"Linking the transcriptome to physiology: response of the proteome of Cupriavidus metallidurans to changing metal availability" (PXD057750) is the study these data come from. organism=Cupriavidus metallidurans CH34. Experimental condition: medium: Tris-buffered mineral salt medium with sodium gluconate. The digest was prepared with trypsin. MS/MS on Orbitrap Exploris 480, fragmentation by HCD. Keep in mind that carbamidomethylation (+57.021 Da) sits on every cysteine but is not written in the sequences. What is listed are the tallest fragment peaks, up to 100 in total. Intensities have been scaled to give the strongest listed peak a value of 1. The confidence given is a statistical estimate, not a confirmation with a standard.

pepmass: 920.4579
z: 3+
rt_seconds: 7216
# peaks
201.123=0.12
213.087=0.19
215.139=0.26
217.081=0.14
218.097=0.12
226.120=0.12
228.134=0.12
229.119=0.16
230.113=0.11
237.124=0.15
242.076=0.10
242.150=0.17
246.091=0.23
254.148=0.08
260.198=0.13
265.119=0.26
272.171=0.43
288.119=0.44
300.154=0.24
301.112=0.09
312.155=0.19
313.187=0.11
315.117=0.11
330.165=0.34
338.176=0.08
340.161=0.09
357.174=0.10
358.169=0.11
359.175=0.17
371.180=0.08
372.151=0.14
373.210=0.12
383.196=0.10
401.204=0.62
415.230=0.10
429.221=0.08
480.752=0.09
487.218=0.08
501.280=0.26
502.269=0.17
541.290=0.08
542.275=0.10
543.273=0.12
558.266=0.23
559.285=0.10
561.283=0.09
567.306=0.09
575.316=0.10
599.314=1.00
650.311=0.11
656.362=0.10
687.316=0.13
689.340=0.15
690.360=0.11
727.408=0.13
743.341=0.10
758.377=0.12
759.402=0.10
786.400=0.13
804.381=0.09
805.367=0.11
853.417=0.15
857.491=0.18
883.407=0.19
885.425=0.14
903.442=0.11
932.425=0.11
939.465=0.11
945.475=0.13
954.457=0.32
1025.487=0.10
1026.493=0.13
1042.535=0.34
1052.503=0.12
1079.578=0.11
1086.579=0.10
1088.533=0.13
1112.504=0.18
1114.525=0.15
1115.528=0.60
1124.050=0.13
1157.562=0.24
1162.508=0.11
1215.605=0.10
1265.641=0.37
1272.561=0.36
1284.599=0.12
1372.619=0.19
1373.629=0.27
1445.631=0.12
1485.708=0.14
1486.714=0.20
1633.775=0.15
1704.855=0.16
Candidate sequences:
* ITDAIAAVDGQAFLTDN(deam)WEKPPTER (0.98)
Modifications: deamidation on N17
Mass error: +2.5 ppm
Source protein: Oxygen-dependent coproporphyrinogen-III oxidase (hemF, Q1LQA7)
Species: Cupriavidus metallidurans
Order not shown by the fragments: I1-T2, I5-A7, V8-A12, T15-D16, W18-E19, P22-R25
Peaks accounted for: {"599.314": "y5", "401.204": "b4", "288.119": "TDA internal", "1042.535": "y8", "330.165": "b3", "1373.629": "y11", "215.139": "b2", "1157.562": "y9", "300.154": "DAI internal", "1486.714": "y12", "312.155": "b3-18", "242.150": "AAV internal", "502.269": "y4", "1114.525": "y20-18(2+)", "1633.775": "y13", "372.151": "DGQA internal", "727.408": "y6", "687.316": "y11(2+)", "373.210": "a4", "1052.503": "y18(2+)", "1284.599": "b24-17(2+)", "383.196": "b4-18", "357.174": "AAVD internal", "1215.605": "y22(2+)", "1025.487": "y8-17", "656.362": "b7", "301.112": "DGQ internal", "567.306": "b6-18"}